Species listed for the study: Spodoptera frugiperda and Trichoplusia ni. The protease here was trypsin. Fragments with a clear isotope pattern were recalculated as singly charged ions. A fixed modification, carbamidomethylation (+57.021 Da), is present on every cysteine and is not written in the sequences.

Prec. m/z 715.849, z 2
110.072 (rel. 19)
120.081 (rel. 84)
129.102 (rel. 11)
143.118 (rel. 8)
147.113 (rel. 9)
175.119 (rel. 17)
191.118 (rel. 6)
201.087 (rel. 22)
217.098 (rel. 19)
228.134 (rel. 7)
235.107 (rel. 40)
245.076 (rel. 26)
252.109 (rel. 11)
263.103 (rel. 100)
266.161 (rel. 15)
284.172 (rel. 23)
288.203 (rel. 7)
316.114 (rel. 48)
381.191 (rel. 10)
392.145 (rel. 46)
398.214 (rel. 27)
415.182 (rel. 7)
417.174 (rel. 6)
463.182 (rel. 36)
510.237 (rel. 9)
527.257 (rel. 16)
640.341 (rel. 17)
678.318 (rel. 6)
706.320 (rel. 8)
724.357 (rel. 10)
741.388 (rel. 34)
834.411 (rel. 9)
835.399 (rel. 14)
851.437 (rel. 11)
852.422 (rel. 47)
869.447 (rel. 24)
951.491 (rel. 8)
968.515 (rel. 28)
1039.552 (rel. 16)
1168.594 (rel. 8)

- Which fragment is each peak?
  147.113 (y1), 284.172 (y2), 398.214 (y3), 527.257 (y4), 640.341 (y5), 741.388 (y6), 869.447 (y7), 968.515 (y8), 1039.552 (y9), 1168.594 (y10), 263.103 (b2), 392.145 (b3), 463.182 (b4), 129.102 (y1-H2O), 266.161 (y2-H2O), 381.191 (y3-NH3), 724.357 (y6-NH3), 851.437 (y7-H2O), 852.422 (y7-NH3), 951.491 (y8-NH3), 235.107 (a2), 201.087 (internal EA), 228.134 (internal VQ), 245.076 (internal DE), 252.109 (internal NH), 316.114 (internal DEA), 415.182 (internal DEAV), 110.072 (imm H), 120.081 (imm F)

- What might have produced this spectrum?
  FDEAVQTLENHK
Probability correct: 99%

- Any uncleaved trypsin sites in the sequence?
  Missed cleavages: none.

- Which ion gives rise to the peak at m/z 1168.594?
  m/z 1168.594 corresponds to y10, i.e. the last 10 residues (EAVQTLENHK), charge 1+.

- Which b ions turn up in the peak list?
  b2, b3 and b4.

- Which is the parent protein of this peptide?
  SFRICE_009650 (SFRICE_009650, A0A2H1WV81, Spodoptera frugiperda), residues 759 to 770 (other genes whose proteins hold it: 1).